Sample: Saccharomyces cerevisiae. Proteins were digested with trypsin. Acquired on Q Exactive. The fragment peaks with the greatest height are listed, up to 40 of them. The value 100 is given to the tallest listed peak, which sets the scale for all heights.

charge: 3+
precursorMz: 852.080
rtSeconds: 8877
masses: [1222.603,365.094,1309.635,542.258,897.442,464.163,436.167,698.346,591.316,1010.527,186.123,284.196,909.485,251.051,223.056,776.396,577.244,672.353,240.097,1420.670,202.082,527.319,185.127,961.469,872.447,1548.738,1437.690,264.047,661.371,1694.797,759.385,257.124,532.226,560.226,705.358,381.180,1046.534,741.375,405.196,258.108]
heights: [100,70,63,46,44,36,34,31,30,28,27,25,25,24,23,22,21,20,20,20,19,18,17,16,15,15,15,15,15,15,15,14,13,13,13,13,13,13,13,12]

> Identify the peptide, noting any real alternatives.
TC[Methylthio]NVLVAIEQQSPDIAQGVHEEK
ID confidence: 0.99

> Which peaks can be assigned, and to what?
405.20	y3
542.26	y4
698.35	y6
897.44	y8
1010.53	y9
1222.60	y11
1309.64	y12
1437.69	y13
1694.80	y15
251.05	b2
365.09	b3
464.16	b4
577.24	b5
1420.67	y13-NH3
1548.74	y14-NH3
560.23	b5-NH3
223.06	a2
436.17	a4
185.13	int AI
240.10	int EQ-H2O
257.12	int QQ
258.11	int EQ
264.05	int C[Methylthio]N
284.20	int LVA